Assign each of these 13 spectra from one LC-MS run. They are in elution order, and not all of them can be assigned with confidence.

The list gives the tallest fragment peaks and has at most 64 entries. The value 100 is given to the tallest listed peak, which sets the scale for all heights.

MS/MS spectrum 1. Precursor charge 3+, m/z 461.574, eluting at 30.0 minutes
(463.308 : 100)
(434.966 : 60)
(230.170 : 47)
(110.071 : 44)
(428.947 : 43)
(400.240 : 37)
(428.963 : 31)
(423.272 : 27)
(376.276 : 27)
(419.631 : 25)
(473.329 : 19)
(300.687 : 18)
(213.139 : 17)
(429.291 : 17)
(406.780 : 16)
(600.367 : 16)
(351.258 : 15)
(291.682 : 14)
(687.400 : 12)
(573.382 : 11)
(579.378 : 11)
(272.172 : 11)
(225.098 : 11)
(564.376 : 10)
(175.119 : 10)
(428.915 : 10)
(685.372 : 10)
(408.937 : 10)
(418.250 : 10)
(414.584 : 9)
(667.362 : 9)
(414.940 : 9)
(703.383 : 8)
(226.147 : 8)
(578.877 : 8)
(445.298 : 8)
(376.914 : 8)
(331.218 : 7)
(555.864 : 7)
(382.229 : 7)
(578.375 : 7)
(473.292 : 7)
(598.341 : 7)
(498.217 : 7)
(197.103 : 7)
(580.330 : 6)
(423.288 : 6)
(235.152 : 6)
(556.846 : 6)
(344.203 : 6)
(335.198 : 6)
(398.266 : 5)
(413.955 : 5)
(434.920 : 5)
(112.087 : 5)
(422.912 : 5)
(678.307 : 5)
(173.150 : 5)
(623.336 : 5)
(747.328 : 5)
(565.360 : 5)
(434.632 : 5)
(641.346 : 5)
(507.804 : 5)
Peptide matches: {"(+229.16)-TS(+79.97)PTSHSK(+229.16)": "fairly high"}
Ion assignments: immonium H (110.071); tag ion (230.170); y3-H2O++ (291.682); y3++ (300.687); b1+ (331.218); y4-H2O++ (335.198); y4++ (344.203); y1+ (376.276); b2-H3PO4+ (400.240); prec-H3PO4+++ (428.915); y2-H2O+ (445.298); y2+ (463.308); b2+ (498.217); b4-H3PO4+ (598.341); y3+ (600.367); b4-H2O+ (678.307); b5-H3PO4+ (685.372); y4+ (687.400)

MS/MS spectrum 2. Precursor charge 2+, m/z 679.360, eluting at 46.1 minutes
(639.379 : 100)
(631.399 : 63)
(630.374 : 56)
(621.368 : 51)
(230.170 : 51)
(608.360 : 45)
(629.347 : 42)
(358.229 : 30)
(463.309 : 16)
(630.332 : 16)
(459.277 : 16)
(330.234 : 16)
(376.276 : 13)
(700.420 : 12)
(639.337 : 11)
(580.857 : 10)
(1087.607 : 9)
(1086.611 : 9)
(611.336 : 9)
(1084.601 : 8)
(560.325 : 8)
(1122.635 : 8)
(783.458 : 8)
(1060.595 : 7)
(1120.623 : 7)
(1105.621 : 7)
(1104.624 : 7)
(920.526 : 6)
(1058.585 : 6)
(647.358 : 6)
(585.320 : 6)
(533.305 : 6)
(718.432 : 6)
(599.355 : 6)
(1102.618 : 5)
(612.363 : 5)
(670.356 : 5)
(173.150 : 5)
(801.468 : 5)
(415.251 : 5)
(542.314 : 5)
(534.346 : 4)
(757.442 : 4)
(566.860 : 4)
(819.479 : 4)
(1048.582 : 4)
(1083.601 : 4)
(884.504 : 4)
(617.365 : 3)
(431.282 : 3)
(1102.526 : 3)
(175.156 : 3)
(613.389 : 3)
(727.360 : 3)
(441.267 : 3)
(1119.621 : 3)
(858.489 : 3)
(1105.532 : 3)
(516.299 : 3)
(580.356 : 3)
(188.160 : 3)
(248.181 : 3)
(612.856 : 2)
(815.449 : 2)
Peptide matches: {"(+229.16)-QTTS(+79.97)PASK(+229.16)": "fairly high"}
Ion assignments: tag ion (230.170); a1+ (330.234); b1+ (358.229); y1+ (376.276); a2+ (431.282); b2-H2O+ (441.267); b2+ (459.277); y2+ (463.309); y3+ (534.346); b3-H2O+ (542.314); b3+ (560.325); y4-H2O+ (613.389); b4-H3PO4+ (629.347); prec-H3PO4++ (630.374); y4+ (631.399); prec-H2O++ (670.356); y5-H3PO4+ (700.420); y6-H3PO4+ (801.468)

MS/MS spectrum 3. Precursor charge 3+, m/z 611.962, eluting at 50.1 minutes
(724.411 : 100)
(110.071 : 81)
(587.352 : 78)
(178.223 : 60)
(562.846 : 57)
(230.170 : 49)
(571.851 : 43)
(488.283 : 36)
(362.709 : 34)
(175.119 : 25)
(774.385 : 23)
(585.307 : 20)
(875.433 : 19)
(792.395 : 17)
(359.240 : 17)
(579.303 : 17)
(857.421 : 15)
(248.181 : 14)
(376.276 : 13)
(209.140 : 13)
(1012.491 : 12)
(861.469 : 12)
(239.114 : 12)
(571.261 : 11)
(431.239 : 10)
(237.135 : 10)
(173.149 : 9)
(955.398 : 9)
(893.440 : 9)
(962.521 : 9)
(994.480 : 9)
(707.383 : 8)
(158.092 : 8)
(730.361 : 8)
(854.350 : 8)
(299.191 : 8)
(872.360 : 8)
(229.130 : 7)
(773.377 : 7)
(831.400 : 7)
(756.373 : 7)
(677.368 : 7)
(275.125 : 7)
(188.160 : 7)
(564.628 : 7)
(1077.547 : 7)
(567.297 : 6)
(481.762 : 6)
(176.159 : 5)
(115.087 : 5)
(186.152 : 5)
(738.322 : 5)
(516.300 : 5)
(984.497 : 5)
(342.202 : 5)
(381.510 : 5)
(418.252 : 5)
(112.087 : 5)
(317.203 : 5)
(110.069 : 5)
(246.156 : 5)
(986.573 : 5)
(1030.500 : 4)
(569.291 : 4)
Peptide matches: {"(+229.16)-STS(+79.97)ATDTHHVELAR": "fairly high", "(+229.16)-STSAT(+79.97)DTHHVELAR": "very low"}
Same sequence; the site is what is uncertain.
Ion assignments, assuming the first: immonium H (110.071); immonium R-NH3 (112.087); y1-NH3+ (158.092); y1+ (175.119); internal-HV-CO (209.140); y2-NH3+ (229.130); tag ion (230.170); internal-HV (237.135); internal-TH (239.114); y2+ (246.156); internal-HH (275.125); b1+ (317.203); internal-VEL (342.202); y3+ (359.240); y6++ (362.709); b2+ (418.252); y7++ (431.239); y8++ (481.762); y4+ (488.283); prec-H3PO4+++ (579.303); y5+ (587.352); y6-NH3+ (707.383); y6+ (724.411); b11++ (738.322); b6-H3PO4+ (774.385); b6-H2O+ (854.350); y7+ (861.469); b6+ (872.360); b7-H3PO4+ (875.433); b7-H2O+ (955.398); y8+ (962.521); b8-H3PO4+ (1012.491); y9+ (1077.547)

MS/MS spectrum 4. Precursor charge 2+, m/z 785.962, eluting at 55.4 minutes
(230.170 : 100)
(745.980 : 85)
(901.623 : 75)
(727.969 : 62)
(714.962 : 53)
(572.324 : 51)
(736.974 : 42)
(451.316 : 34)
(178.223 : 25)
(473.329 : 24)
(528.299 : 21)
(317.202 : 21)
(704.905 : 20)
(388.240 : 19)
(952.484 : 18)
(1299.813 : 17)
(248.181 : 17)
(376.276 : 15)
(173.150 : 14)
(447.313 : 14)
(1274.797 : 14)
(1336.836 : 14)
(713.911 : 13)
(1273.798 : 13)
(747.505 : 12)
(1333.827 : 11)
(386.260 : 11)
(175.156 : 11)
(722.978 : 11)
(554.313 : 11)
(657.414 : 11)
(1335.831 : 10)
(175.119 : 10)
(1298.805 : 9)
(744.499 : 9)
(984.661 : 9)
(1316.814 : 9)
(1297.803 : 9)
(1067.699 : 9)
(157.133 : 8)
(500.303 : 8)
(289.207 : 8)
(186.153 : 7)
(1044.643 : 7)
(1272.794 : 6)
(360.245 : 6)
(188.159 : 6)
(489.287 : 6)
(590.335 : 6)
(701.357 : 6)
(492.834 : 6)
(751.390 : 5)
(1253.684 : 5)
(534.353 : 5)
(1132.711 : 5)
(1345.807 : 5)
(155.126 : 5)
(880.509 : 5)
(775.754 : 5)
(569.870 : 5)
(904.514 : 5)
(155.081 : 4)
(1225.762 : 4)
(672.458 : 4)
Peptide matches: {"(+229.16)-SATT(+79.97)PK(+229.16)AK(+229.16)": "high"}
Ion assignments: tag ion (230.170); a1+ (289.207); b1+ (317.202); a2+ (360.245); y1+ (376.276); b2+ (388.240); y2+ (447.313); y4++ (451.316); b3+ (489.287); y5-H3PO4++ (492.834); b4-H3PO4+ (572.324); prec-H3PO4++ (736.974); y4+ (901.623); y5-H3PO4+ (984.661)

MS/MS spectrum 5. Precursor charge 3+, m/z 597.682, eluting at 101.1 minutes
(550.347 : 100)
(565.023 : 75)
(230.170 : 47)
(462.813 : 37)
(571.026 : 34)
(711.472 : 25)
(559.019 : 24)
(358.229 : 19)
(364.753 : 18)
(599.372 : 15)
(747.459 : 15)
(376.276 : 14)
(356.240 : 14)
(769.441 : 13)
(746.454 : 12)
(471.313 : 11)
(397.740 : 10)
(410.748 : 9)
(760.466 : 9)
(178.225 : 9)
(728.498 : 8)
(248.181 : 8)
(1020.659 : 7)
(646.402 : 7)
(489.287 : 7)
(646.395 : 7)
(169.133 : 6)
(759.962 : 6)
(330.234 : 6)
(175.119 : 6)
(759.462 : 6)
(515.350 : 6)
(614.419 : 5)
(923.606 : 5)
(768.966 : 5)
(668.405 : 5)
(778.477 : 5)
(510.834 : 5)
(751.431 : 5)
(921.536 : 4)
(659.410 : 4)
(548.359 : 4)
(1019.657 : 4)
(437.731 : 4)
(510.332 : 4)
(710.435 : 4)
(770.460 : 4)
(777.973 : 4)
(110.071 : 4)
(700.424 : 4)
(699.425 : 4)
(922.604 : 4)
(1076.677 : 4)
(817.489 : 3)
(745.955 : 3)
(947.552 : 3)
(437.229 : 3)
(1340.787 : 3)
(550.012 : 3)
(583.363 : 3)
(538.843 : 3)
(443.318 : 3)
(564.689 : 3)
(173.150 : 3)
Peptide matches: {"(+229.16)-QIQTS(+79.97)PVPVRK(+229.16)": "high"}
Ion assignments: tag ion (230.170); a1+ (330.234); y4-NH3++ (356.240); b1+ (358.229); y4++ (364.753); y1+ (376.276); a2+ (443.318); y6++ (462.813); b2+ (471.313); y2-NH3+ (515.350); prec-H3PO4+++ (565.023); b3+ (599.372); y3-NH3+ (614.419); b4+ (700.424); y4-NH3+ (711.472); y4+ (728.498); b5-H3PO4+ (769.441)

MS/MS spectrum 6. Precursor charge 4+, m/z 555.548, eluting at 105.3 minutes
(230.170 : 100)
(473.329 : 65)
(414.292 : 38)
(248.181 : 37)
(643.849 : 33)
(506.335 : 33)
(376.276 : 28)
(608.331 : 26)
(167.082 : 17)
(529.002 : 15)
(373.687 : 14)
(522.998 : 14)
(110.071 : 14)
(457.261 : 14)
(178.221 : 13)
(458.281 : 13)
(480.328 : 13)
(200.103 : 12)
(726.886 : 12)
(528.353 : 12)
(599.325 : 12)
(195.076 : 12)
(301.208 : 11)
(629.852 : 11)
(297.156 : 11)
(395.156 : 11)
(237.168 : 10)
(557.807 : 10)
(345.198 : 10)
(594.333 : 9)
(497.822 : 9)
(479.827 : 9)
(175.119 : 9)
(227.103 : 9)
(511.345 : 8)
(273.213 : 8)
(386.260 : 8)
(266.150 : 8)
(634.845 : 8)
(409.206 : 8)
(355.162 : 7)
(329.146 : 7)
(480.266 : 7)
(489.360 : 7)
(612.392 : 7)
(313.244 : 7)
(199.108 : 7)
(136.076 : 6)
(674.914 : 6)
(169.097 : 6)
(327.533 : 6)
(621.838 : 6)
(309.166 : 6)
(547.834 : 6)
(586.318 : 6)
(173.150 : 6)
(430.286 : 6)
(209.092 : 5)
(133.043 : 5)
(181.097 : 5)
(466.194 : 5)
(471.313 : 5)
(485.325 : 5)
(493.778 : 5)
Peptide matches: {"(+229.16)-ESLREAAQTAPS(+79.97)PVPK(+229.16)": "fairly high"}
Ion assignments: tag ion (230.170); y2++ (237.168); y1+ (376.276); y2+ (473.329); b7++ (493.778); b8++ (557.807); b9-H2O++ (599.325); b9++ (608.331); b10-H2O++ (634.845); b10++ (643.849); b12-H3PO4++ (726.886)

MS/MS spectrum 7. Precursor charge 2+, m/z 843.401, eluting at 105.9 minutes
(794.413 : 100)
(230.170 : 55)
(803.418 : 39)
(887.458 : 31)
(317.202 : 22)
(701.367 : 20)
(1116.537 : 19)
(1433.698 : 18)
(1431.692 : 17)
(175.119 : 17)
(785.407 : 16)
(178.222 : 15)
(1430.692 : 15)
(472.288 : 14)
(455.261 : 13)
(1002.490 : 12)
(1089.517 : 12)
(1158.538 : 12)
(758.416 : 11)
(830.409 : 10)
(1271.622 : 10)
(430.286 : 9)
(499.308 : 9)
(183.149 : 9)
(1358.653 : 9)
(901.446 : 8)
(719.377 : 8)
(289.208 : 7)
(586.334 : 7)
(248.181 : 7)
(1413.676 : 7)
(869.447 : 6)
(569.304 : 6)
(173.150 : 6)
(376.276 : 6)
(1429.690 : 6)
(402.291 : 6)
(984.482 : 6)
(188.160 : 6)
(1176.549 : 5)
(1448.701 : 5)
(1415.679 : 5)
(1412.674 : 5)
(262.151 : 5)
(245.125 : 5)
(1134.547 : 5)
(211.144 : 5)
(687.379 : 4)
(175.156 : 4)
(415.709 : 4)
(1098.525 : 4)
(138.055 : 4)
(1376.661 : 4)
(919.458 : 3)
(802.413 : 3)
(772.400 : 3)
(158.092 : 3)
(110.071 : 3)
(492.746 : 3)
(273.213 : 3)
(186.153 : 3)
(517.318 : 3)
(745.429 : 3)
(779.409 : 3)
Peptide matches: {"(+229.16)-SLS(+79.97)SDEATNPISR": "medium", "(+229.16)-SLSS(+79.97)DEATNPISR": "very low"}
Same sequence; the site is what is uncertain.
Ion assignments, assuming the first: y1-NH3+ (158.092); y1+ (175.119); internal-PI-CO (183.149); internal-PI (211.144); tag ion (230.170); y2-NH3+ (245.125); y2+ (262.151); a1+ (289.208); b1+ (317.202); a2+ (402.291); b2+ (430.286); y4-NH3+ (455.261); y4+ (472.288); y9-H2O++ (492.746); b3-H3PO4+ (499.308); y5-NH3+ (569.304); y5+ (586.334); y6+ (687.379); b5-H3PO4+ (701.367); y7+ (758.416); prec-H3PO4++ (794.413); b6-H3PO4+ (830.409); y8-H2O+ (869.447); y8+ (887.458); b7-H3PO4+ (901.446); y9-H2O+ (984.482); y9+ (1002.490); y10+ (1089.517); b9-H3PO4+ (1116.537); y11-H3PO4+ (1158.538); y12-H3PO4+ (1271.622)

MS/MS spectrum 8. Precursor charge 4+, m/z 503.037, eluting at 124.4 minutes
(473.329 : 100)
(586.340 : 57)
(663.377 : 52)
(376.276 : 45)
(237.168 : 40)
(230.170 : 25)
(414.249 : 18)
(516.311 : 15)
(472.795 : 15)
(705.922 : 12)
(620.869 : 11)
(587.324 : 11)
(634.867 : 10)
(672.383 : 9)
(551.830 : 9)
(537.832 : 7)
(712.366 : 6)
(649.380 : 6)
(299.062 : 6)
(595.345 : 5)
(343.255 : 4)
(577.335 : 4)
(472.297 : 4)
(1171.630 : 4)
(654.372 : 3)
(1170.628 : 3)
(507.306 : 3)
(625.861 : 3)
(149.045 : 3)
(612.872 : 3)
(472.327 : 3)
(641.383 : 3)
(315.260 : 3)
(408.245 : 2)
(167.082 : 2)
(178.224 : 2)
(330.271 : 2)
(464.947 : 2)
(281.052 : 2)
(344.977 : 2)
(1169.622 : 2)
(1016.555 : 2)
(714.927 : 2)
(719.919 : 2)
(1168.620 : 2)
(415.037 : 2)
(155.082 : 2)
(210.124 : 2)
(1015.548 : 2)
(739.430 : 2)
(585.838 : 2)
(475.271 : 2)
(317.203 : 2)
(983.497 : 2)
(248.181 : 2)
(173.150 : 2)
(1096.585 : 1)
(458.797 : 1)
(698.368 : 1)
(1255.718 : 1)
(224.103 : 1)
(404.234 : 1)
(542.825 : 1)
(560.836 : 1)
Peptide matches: {"(+229.16)-LEDK(+229.16)SAS(+79.97)PGLPK(+229.16)": "fairly high"}
Ion assignments: internal-PG (155.082); tag ion (230.170); y2++ (237.168); a1+ (315.260); b1+ (343.255); y1+ (376.276); b2+ (472.297); b4++ (472.795); y2+ (473.329); b5-H2O++ (507.306); b5++ (516.311); b6-H2O++ (542.825); b6++ (551.830); b7-H3PO4++ (586.340); b3+ (587.324); b8-H3PO4++ (634.867); b9-H3PO4++ (663.377); b9++ (712.366); b10-H3PO4++ (719.919)

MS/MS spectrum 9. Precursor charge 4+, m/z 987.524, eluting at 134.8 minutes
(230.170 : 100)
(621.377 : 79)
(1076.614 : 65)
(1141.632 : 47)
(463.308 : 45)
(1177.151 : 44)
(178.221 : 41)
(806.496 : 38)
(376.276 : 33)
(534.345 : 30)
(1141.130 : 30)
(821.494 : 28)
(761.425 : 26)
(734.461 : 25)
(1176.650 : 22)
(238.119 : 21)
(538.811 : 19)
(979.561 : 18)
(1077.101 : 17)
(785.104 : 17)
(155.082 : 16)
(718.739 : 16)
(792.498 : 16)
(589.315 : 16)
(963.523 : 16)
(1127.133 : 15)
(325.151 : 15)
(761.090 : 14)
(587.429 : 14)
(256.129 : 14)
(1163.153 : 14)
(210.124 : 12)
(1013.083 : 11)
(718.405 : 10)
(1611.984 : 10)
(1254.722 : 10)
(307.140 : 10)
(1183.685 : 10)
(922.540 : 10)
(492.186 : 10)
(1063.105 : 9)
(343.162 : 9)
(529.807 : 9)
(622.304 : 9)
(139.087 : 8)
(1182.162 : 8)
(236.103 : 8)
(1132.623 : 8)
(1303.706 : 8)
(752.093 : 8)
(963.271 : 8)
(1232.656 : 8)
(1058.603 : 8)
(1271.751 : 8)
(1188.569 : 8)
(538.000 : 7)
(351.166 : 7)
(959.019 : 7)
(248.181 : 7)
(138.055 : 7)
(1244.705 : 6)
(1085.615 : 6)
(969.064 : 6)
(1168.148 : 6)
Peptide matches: {"(+229.16)-K(+229.16)FSGFSAAK(+229.16)PNNSEQAPSS(+79.97)PAPGTSLSASK(+229.16)": "medium", "(+229.16)-K(+229.16)FSGFSAAK(+229.16)PNNSEQAPS(+79.97)SPAPGTSLSASK(+229.16)": "very low"}
Same sequence; the site is what is uncertain.
Ion assignments, assuming the first: internal-PG (155.082); tag ion (230.170); internal-APS-H2O (238.119); internal-APS (256.129); internal-PGTS (343.162); y1+ (376.276); y2+ (463.308); y9-H2O++ (529.807); y3+ (534.345); b9+++ (538.000); y9++ (538.811); b1+ (587.429); y4+ (621.377); b14+++ (718.405); b14+++ isotope (718.739); y5+ (734.461); b15+++ (761.090); b15+++ isotope (761.425); b9++ (806.496); y6+ (821.494); y7+ (922.540); b12++ (969.064); y8+ (979.561); y9-H2O+ (1058.603); y9+ (1076.614); b14++ (1077.101); b15-NH3++ (1132.623); b15++ (1141.130); b15++ isotope (1141.632); b16++ (1176.650); b16++ isotope (1177.151); b7+ (1183.685); y11+ (1244.705); b8+ (1254.722); b9+ (1611.984)

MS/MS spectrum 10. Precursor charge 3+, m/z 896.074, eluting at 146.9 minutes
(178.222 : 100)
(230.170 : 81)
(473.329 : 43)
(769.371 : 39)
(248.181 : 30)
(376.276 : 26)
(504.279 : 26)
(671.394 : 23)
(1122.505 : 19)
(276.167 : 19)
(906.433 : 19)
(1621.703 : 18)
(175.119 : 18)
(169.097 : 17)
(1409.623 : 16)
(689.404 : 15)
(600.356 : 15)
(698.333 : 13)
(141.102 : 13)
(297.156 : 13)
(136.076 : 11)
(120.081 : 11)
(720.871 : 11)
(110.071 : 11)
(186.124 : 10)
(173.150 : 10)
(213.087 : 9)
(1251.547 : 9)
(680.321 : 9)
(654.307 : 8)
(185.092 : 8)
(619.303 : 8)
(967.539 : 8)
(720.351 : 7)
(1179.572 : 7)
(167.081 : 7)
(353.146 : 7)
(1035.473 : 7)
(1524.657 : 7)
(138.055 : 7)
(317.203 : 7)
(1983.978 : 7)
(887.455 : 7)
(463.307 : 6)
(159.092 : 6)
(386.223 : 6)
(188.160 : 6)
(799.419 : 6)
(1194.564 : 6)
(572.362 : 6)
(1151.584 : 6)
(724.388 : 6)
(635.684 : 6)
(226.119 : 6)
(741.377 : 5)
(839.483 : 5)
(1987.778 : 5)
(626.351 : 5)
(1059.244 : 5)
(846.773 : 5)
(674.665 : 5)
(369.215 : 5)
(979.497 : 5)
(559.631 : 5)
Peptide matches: {"(+229.16)-SS(+79.97)TLAPAQPDGTESEWTDVETR": "fairly high", "(+229.16)-SST(+79.97)LAPAQPDGTESEWTDVETR": "very low"}
Same sequence; the site is what is uncertain.
Ion assignments, assuming the first: immonium W (159.092); y1+ (175.119); tag ion (230.170); y2+ (276.167); internal-PAQ (297.156); b1+ (317.203); b2-H3PO4+ (386.223); y4+ (504.279); b4-H3PO4+ (600.356); y5+ (619.303); b5-H3PO4+ (671.394); b4-H2O+ (680.321); b4+ (698.333); y6+ (720.351); a5+ (741.377); b5+ (769.371); b7-H3PO4+ (839.483); y7+ (906.433); b8-H3PO4+ (967.539); y8+ (1035.473); y9+ (1122.505); y10+ (1251.547); y12+ (1409.623); y13+ (1524.657); y14+ (1621.703)

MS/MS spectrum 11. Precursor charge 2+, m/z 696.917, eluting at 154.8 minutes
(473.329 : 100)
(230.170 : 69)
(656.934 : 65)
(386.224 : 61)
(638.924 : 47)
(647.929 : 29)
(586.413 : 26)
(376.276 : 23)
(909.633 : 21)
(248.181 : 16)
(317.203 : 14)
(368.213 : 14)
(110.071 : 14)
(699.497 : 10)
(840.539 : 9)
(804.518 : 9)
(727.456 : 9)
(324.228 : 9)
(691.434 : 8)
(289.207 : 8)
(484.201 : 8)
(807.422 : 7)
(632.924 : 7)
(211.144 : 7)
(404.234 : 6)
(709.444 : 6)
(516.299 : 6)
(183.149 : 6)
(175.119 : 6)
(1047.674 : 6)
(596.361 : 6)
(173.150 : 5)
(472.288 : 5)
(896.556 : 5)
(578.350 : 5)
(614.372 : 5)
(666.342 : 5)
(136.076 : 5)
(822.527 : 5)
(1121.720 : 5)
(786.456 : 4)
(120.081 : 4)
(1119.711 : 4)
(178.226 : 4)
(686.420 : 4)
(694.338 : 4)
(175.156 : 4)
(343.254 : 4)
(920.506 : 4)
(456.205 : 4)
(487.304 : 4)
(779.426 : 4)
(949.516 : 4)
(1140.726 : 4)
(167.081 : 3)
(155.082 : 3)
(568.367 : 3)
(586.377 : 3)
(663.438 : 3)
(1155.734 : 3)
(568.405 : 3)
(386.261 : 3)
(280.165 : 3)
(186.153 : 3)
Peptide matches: {"(+229.16)-SS(+79.97)PIILPK(+229.16)": "high"}
Ion assignments: internal-PI-CO (183.149); internal-PI (211.144); tag ion (230.170); a1+ (289.207); b1+ (317.203); internal-PII (324.228); y1+ (376.276); b2-H3PO4+ (386.224); a2+ (456.205); y2+ (473.329); b2+ (484.201); y3-H2O+ (568.405); y3+ (586.413); b4-H3PO4+ (596.361); prec-H3PO4++ (647.929); a4+ (666.342); b4+ (694.338); y4+ (699.497); b5-H3PO4+ (709.444); a5+ (779.426); b5+ (807.422); b6-H3PO4+ (822.527); y6+ (909.633); b6+ (920.506)

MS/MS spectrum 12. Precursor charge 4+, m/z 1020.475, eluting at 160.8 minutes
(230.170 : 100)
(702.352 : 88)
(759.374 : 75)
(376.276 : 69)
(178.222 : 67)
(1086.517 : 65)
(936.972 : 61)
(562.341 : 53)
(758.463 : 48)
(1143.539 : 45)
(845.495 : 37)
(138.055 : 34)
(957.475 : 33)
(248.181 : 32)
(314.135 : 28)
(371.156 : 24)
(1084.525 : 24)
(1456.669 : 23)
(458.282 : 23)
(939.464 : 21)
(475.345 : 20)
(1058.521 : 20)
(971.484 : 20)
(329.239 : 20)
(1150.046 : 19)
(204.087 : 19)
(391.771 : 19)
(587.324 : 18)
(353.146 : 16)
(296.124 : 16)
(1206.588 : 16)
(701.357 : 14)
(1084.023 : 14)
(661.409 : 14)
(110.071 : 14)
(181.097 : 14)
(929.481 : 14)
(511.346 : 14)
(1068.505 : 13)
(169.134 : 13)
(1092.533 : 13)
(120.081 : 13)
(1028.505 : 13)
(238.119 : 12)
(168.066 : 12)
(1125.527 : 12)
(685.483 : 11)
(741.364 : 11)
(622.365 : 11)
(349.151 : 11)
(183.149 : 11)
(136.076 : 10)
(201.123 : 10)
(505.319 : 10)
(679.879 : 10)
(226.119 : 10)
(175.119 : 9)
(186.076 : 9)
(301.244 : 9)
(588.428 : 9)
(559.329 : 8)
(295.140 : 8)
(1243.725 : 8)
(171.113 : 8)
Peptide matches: {"(+229.16)-VEEDGPTEGPTDILDQNS(+79.97)PQC(+57.02)EDREISPVGEK(+229.16)": "high"}
Ion assignments: internal-IS (201.123); internal-PQ (226.119); tag ion (230.170); internal-PTD-H2O (296.124); a1+ (301.244); internal-PTD (314.135); b1+ (329.239); internal-DGPT (371.156); y1+ (376.276); b2+ (458.282); y2+ (505.319); a3+ (559.329); y3+ (562.341); b3+ (587.324); y9++ (622.365); y4+ (661.409); y10++ (679.879); b4+ (702.352); b5-H2O+ (741.364); y5+ (758.463); b5+ (759.374); y6+ (845.495); a7+ (929.481); y14++ (936.972); b7-H2O+ (939.464); b7+ (957.475); y15-H3PO4++ (971.484); y16-H3PO4++ (1028.505); a8+ (1058.521); b8-H2O+ (1068.505); b8+ (1086.517); y17-H3PO4++ (1092.533); b9-H2O+ (1125.527); b9+ (1143.539); y18-H3PO4++ (1150.046); y19-H3PO4++ (1206.588); y9+ (1243.725); b12+ (1456.669)

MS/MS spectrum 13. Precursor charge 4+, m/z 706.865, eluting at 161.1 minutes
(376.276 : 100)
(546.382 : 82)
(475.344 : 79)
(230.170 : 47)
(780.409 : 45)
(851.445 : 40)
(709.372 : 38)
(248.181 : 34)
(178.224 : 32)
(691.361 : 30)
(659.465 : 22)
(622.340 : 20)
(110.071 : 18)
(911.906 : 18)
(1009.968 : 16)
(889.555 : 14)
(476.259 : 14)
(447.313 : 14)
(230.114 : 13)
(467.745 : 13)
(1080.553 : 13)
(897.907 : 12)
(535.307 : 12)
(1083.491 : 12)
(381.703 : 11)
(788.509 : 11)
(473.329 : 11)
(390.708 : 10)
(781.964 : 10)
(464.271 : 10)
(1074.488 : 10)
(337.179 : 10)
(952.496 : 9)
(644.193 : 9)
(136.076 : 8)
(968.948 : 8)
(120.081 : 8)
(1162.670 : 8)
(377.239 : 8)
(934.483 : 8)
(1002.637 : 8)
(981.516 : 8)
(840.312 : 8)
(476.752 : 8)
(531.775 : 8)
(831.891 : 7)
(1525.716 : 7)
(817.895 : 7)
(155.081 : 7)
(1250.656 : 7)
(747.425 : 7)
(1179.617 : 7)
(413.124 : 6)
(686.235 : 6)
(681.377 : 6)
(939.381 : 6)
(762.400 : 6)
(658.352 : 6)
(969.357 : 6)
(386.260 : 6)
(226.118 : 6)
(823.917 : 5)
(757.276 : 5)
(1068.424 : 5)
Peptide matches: {"(+229.16)-FSASSAATQVAC(+57.02)DHC(+57.02)LTEIAVK(+229.16)": "high"}
Ion assignments: immonium H (110.071); immonium F (120.081); internal-TQ (230.114); tag ion (230.170); y1+ (376.276); b1+ (377.239); internal-C(+57.02)DH (413.124); b2+ (464.271); y2+ (475.344); b3+ (535.307); y3+ (546.382); b4+ (622.340); y4+ (659.465); a5+ (681.377); b5-H2O+ (691.361); b5+ (709.372); b6-H2O+ (762.400); b6+ (780.409); y5+ (788.509); b14++ (831.891); b7+ (851.445); y6+ (889.555); b15++ (911.906); b8-H2O+ (934.483); b8+ (952.496); y7+ (1002.637); b17-H2O++ (1009.968); b18-H2O++ (1074.488); b9+ (1080.553); b18++ (1083.491); y8+ (1162.670); b10+ (1179.617); b11+ (1250.656); b13+ (1525.716)

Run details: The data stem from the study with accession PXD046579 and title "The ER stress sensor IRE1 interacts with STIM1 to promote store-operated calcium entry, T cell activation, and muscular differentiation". This sample is of Mus musculus origin. Phosphoproteomic comparison of IRE1 knockout mouse embryonic fibroblasts with knockout cells re-expressing HA-tagged IRE1, grown in 25 mM glucose medium. Biological replicates of both genotypes were TMT-labelled, pooled and analysed in a single multiplexed run after phosphopeptide enrichment. Lysis, trypsin digestion, TMT labelling, pooling, Fe-NTA phosphopeptide enrichment; nanoLC C18 180 min gradient on Orbitrap Fusion Lumos, DDA with HCD MS2 in Orbitrap. Sample conditions: strain: mouse embryonic fibroblasts; material: cells; medium: 25 mM glucose medium; extract: Fe-NTA phosphopeptide enrichment; mixed genotypes: IRE1 knockout and IRE1 knockout with IRE1-HA re-expression. Cleaved with trypsin. Fragmentation by HCD; spectra measured on Orbitrap Fusion Lumos.